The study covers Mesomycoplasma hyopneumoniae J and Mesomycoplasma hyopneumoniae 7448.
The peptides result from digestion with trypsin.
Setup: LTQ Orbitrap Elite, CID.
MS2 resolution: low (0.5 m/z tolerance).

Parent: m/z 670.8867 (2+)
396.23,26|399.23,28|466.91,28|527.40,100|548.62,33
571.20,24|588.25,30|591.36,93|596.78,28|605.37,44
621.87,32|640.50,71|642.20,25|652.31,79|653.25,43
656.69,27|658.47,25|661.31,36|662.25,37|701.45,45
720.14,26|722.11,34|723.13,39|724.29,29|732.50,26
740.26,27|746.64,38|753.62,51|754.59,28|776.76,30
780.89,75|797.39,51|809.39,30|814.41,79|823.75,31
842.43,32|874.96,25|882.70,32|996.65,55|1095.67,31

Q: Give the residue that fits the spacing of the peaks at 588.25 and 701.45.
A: The peaks are 113.20 apart, matching leucine or isoleucine (L/I) with residue mass 113.08.

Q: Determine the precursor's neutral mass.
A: 1339.759 Da; that is (m/z − 1.00728) times 2.

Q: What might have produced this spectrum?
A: MNVNEIIKGPIL (high)

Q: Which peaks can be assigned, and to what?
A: 399.23 is y4; 527.40 is y5; 548.62 is y10^2+; 571.20 is b5-NH3; 588.25 is b5; 605.37 is y11^2+ or b11^2+; 640.50 is y6; 662.25 is parent-H2O^2+; 701.45 is b6; 753.62 is y7; 754.59 is y7 M+1; 814.41 is b7; 882.70 is y8; 996.65 is y9; 1095.67 is y10

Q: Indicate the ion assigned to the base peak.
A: That's y5 at m/z 527.40, in other words the last 5 residues (KGPIL), charge 1+.

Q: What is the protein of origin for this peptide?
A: Large ribosomal subunit protein uL23 (rplW, Q4AAE2, Mesomycoplasma hyopneumoniae), residues 1 to 12.